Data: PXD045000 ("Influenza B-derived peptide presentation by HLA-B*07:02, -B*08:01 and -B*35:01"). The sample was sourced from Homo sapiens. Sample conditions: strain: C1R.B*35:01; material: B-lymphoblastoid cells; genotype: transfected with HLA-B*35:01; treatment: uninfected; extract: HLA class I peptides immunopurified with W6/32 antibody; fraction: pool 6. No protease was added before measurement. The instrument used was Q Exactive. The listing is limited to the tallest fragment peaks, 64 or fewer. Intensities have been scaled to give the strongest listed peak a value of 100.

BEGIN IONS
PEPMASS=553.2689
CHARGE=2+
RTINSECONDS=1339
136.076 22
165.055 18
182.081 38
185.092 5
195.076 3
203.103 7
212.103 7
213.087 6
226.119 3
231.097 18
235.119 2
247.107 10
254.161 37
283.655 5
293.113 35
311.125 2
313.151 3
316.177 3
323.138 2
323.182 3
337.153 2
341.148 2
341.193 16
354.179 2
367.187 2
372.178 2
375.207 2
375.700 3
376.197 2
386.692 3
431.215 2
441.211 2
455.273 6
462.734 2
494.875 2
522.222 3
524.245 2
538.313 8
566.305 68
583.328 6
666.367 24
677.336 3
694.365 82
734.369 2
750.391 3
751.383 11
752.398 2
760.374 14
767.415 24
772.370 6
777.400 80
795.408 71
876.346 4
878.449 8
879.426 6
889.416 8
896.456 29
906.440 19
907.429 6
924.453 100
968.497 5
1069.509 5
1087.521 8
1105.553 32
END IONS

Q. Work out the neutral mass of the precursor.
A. The expression (m/z − 1.00728) × 2 evaluates to 1104.523 Da.

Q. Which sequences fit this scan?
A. RPSPQQTEY
Reliability: 99%

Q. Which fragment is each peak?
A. 924.453 b8+, 694.365 b6+, 777.400 b7-H2O+, 795.408 b7+, 566.305 b5+, 182.081 y1+, 254.161 b2+, 293.113 y2-H2O+, 896.456 a8+, 666.367 a6+, 767.415 a7+, 136.076 immonium Y, 906.440 b8-H2O+, 231.097 internal TE, 341.193 b3+, 538.313 a5+, 203.103 internal TE-CO, 907.429 b8-NH3+, 213.087 internal TE-H2O, 185.092 internal PS, 283.655 b5++, 522.222 y4-H2O+, 313.151 internal SPQ, 677.336 b6-NH3+, 323.182 b3-H2O+, 226.119 internal PQ, 311.125 y2+, 441.211 internal SPQQ, 462.734 b8++, 354.179 internal PQQ

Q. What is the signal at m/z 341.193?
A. What appears at m/z 341.193 is b3+, namely the first 3 residues (RPS), charge 1+.

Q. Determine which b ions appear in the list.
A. b2, b3, b5, b6, b7 and b8.

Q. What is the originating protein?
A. tRNA (uracil-5-)-methyltransferase homolog A (TRMT2A, Q8IZ69), residues 231 to 239.